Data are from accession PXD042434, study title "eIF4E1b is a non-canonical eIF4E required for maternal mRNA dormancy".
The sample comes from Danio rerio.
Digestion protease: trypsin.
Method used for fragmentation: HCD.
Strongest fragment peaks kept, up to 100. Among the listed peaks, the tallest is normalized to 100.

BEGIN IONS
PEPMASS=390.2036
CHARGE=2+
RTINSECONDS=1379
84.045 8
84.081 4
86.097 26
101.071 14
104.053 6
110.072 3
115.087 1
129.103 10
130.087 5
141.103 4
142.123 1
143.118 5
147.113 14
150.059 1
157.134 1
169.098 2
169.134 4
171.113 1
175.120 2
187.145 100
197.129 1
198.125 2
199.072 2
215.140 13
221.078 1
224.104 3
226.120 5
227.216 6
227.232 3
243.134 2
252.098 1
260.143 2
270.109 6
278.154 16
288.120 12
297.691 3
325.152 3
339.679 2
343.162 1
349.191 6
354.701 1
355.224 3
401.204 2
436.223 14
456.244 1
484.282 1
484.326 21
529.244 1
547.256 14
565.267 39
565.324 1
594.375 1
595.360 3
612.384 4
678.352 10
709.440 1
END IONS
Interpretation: TLESAMK, almost certain, 99%
PTMs: none | Formula: C32H58N8O12S | Calculated monoisotopic mass: 778.3895 Da | Mass error: +4.0 ppm | Share of listed intensity explained: 74% | Cleavages seen: 6 of 6 | Organism: Danio rerio
Identified fragments: 187.145 = a2, 565.267 = y5, 86.097 = L/I immonium, 278.154 = y2, 147.113 = y1, 547.256 = y5-H2O, 436.223 = y4, 215.140 = b2, 288.120 = internal ESA, 678.352 = y6, 129.103 = y1-H2O, 84.045 = E-H2O immonium, 270.109 = internal ESA-H2O, 104.053 = M immonium, 349.191 = y3, 130.087 = y1-NH3, 84.081 = K-NH3 immonium, 260.143 = y2-H2O, 339.679 = y6^2, 243.134 = internal LE, 401.204 = internal LESA, 197.129 = b2-H2O